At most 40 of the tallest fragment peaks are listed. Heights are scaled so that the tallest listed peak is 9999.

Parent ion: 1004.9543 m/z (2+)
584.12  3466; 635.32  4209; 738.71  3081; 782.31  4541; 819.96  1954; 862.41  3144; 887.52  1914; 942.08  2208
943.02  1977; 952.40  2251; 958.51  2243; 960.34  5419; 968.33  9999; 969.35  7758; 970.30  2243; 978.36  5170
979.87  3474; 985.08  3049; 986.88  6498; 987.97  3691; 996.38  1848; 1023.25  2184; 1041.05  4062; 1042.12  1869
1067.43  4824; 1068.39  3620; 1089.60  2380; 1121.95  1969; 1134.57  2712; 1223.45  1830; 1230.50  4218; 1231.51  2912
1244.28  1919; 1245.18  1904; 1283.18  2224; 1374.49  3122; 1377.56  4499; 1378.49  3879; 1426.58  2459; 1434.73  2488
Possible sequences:
1. GPC[Carbamidomethyl]EGMFYVWFFDVVR | good
Modified residues: carbamidomethylation on C3; Theoretical neutral mass: 2007.9012 Da; Precursor error: -3.5 ppm; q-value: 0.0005; Measured neutral mass: 2007.894 Da; Residues the ladder does not order: G1-M6, F12-R16
Fragment assignments:
968.33	y7
969.35	y7+i
1067.43	y8
782.31	y6
1377.56	y10
1230.50	y9
635.32	y5
1378.49	y10+i
1068.39	y8+i
1374.49	b11
1231.51	y9+i
1023.25	b9-18

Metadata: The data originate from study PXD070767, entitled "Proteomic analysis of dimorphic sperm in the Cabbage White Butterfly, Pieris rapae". organism=Pieris rapae rapae. The study characterizes the sperm proteome of the Cabbage White butterfly, comparing fertilizing eupyrene sperm with anucleate apyrene sperm. Sperm morphs were separated by panning from wild-caught adult males, pooled three males per biological replicate (six per morph), and analyzed label-free with technical replicates. Sample conditions: health: wild-caught adult male. Digestion protease: trypsin. The peptide ions were fragmented by CID; the mass spectrometer was Orbitrap Fusion Lumos. Fragments were measured at unit resolution, so match them within 0.5 m/z.